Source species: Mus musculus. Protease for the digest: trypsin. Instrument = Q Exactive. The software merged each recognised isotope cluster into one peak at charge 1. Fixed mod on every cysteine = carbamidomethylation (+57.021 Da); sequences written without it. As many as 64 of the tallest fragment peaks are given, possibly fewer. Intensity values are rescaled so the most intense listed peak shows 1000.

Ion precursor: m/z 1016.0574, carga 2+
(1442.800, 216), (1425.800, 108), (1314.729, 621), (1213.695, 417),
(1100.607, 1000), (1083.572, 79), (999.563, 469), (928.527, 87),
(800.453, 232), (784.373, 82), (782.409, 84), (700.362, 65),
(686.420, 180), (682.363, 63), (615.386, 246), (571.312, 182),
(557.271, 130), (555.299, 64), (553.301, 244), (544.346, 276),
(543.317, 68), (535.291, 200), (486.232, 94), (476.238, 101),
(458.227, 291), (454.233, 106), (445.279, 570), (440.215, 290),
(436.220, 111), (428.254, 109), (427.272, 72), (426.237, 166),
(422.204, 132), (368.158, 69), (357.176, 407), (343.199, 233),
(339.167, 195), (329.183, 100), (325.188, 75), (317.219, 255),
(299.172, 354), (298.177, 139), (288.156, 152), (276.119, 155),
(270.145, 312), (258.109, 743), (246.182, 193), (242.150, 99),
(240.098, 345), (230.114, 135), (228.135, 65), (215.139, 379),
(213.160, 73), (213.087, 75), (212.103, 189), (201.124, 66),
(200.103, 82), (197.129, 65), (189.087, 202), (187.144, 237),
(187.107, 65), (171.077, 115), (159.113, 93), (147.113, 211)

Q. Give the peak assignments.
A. y1 +K (147.113) | y2 +V (246.182) | y3 +A (317.219) | y4 +Q (445.279) | y5 +V (544.346) | y6 +A (615.386) | y7 +A (686.420) | y8 +N (800.453) | y9 +Q (928.527) | y10 +A (999.563) | y11 +T (1100.607) | y12 +I (1213.695) | y13 +T (1314.729) | y14 +Q (1442.800) | b2 +TS (189.087) | b3 +S (276.119) | b5 +VT (476.238) | y4-NH3 (428.254) | y11-NH3 (1083.572) | b2-H2O (171.077) | b3-H2O (258.109) | b4-H2O (357.176) | b5-H2O (458.227) | b6-H2O (571.312) | b7-NH3 (700.362) | int SV-CO (159.113) | int SV (187.107) | int TL-CO (187.144) | int TL-H2O (197.129) | int AQ (200.103) | int VT (201.124) | int QT-H2O (212.103) | int TL (215.139) | int VQ (228.135) | int QT (230.114) | int LQ (242.150) | int SVT-H2O (270.145) | int SVT (288.156) | int AVQ (299.172) | int TLQ-H2O (325.188) | int TLQ (343.199)

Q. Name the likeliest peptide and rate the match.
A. TSSVTLQTITAQNAAVQAVK, 0.99

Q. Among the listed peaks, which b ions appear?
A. b2, b3 and b5.

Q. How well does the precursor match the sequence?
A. The calculated m/z comes out at 1016.0577, for an error of -0.3 ppm.